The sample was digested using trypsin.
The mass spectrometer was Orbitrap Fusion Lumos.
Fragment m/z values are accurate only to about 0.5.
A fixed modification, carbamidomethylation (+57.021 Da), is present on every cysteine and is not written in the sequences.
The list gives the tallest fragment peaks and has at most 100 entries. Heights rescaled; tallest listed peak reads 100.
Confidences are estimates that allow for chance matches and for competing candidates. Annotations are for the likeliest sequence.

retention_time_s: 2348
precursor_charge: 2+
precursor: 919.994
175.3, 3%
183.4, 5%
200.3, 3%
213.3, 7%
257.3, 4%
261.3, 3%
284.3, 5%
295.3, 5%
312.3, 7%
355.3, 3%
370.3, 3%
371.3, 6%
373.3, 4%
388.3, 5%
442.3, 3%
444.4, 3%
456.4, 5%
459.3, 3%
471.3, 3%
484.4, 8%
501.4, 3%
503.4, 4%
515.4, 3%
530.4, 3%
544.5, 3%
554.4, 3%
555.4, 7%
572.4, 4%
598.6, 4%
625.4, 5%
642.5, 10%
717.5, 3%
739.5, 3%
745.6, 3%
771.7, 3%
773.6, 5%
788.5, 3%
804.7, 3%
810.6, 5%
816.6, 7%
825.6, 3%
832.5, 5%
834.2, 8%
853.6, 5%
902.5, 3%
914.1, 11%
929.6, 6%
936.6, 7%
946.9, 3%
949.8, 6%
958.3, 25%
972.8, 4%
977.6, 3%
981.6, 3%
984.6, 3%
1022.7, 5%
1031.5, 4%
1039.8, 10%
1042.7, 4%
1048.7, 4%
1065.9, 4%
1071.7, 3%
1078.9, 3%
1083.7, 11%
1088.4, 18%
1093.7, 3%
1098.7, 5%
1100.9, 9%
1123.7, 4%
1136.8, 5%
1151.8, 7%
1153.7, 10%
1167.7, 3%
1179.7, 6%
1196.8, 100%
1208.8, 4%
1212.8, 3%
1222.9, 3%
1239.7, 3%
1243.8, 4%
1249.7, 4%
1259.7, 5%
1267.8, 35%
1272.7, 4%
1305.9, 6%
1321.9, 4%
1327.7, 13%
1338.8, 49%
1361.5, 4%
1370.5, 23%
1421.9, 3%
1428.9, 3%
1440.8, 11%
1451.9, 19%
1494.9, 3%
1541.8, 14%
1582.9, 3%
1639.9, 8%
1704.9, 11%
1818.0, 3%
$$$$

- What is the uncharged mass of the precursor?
  Subtract 1.00728 from the m/z and multiply the result by 2: 1837.973 Da.

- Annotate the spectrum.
  503.4 = y4+; 745.6 = y6+ +LE; 816.6 = y7+ +A; 929.6 = y8+ +L; 1042.7 = y9+ +L; 1196.8 = y11+ +PG; 1267.8 = y12+ +A; 1338.8 = y13+ +A; 1451.9 = y14+ +I; 1582.9 = y15+ +M; 1639.9 = y16+ +G; 200.3 = b2+ +QA; 257.3 = b3+ +G; 388.3 = b4+ +M; 501.4 = b5+ +I; 572.4 = b6+ +A; 1249.7 = y12-H2O+; 370.3 = b4-H2O+; 484.4 = b5-NH3+; 554.4 = b6-H2O+; 555.4 = b6-NH3+; 625.4 = b7-H2O+

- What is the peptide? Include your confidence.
  QAGMIAAPGLLALENVDR
Estimated probability: 98%
Also possible: none in contention

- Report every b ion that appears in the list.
  b2, b3, b4, b5 and b6.

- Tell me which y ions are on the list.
  y4, y6, y7, y8, y9, y11, y12, y13, y14, y15 and y16.

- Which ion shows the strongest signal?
  The peak at m/z 1196.8 is assigned to y11+, which represents the last 11 residues (PGLLALENVDR), charge 1+.